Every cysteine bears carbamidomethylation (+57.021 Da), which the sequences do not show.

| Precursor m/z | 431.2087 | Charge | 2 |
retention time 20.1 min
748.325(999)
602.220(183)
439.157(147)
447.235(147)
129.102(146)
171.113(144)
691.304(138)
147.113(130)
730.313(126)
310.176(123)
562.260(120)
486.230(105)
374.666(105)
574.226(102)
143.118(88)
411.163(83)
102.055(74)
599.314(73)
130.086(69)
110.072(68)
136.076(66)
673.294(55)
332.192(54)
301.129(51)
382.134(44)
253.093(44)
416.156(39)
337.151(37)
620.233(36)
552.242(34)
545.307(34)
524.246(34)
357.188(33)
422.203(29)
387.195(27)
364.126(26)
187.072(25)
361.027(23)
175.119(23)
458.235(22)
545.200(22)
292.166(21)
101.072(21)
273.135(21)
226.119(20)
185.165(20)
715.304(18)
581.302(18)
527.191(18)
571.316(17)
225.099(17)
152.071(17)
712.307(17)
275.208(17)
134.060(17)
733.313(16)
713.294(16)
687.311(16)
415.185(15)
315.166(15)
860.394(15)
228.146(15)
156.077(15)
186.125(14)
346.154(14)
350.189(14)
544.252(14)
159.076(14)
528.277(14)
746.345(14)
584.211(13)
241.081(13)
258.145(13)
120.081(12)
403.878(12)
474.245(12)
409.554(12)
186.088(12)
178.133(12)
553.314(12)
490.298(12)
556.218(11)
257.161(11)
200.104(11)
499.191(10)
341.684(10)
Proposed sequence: AVEDHYK, probability 75%; else something unlisted, probability 25%
Neutral mass: 860.403 Da
Peaks accounted for:
- y(1), 147.113
- y(2), 310.176
- y(3), 447.235
- y(4), 562.260
- y(5), 691.304
- y(5)++, 346.154
- b(2), 171.113
- b(4), 415.185
- b(5), 552.242
- b(6), 715.304
- y(1)-H2O, 129.102
- y(1)-NH3, 130.086
- y(2)-H2O, 292.166
- y(4)-H2O, 544.252
- y(5)-H2O, 673.294
- y(5)-H2O++, 337.151
- a(2), 143.118
- a(5), 524.246
- a(6), 687.311
- precursor-H2O++, 422.203
- internal-EDH-H2O, 364.126
- internal-EDH, 382.134
- internal-DHY, 416.156
- internal-EDHY, 545.200
- Imm-E, 102.055
- Imm-H, 110.072
- Imm-Y, 136.076
Likely also present: RAEELM(+15.99)NVGQK, 3+, precursor 430.89. Ions: b(2) 228.146, y(3) 332.192, b(3) 357.188, b(4) 486.230, y(5) 545.307, b(5) 599.314, b(6) 746.345, b(7) 860.394

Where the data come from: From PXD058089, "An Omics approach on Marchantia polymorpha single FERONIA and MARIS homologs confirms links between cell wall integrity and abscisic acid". Sample source (organism): Marchantia polymorpha. Experimental condition: run type: fraction series; material: thallus with rhizoids; pooled conditions: Tak-1, Tak-2, Mpfer-1, Mpmri-1; extract: strong cation exchange fractionation; fraction: SCX fraction 8. The proteins had been digested by trypsin. Precursors were fragmented using HCD; instrument: Q Exactive Plus.